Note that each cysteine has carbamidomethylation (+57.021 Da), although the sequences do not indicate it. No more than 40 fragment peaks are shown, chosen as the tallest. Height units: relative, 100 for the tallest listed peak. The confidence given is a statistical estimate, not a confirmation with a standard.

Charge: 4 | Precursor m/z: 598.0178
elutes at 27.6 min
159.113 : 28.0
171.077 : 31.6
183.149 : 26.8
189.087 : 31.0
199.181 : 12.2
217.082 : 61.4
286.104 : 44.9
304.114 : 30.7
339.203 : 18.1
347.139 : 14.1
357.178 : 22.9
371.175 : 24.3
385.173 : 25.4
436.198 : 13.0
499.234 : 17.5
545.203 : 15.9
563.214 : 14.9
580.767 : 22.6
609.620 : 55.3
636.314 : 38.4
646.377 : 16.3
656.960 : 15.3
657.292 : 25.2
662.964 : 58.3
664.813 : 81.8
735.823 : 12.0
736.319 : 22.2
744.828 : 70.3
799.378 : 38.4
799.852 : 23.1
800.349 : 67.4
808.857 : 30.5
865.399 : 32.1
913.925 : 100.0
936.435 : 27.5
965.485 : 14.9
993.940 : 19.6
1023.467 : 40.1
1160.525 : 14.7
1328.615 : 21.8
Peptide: TDSVCPLQCPAHSHYSICTR
How sure: 0.99
Other possibilities: none found
PTMs: only the fixed ones; Chemical formula: C98H153N31O33S3; Monoisotopic mass: 2388.0409 Da; Precursor mass error: +0.5 ppm; Matched intensity: 85%; Backbone bonds with an ion: 14 of 19; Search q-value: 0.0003; Neutral mass: 2388.042 Da
Peak assignments: y3 (436.20), y5 (636.31), y6 (799.38), y7 (936.44), y8 (1023.47), y9 (1160.53), y9^2 (580.77), y11 (1328.62), y11^2 (664.81), y12^2 (744.83), y13^2 (808.86), y14^2 (865.40), y15^2 (913.93), y15^3 (609.62), y16^2 (993.94), y16^3 (662.96), b2 (217.08), b3 (304.11), b5 (563.21), y12-H2O^2 (735.82), y12-NH3^2 (736.32), y13-H2O^2 (799.85), y13-NH3^2 (800.35), b3-H2O (286.10), b4-H2O (385.17), b5-H2O (545.20), a2 (189.09), PLQ internal (339.20), SVC internal (347.14), CPL internal (371.18), CPLQ internal (499.23)

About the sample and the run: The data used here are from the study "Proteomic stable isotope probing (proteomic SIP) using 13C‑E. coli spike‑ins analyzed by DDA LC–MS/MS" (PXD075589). Sample conditions: organism: mouse gut microbiome with Escherichia coli spike-in; material: feces peptides spiked with E. coli peptides; treatment: 13C-labeled E. coli peptide spike-in; dose: 2 atom% 13C. Digested with trypsin. Instrument: Orbitrap Fusion, HCD.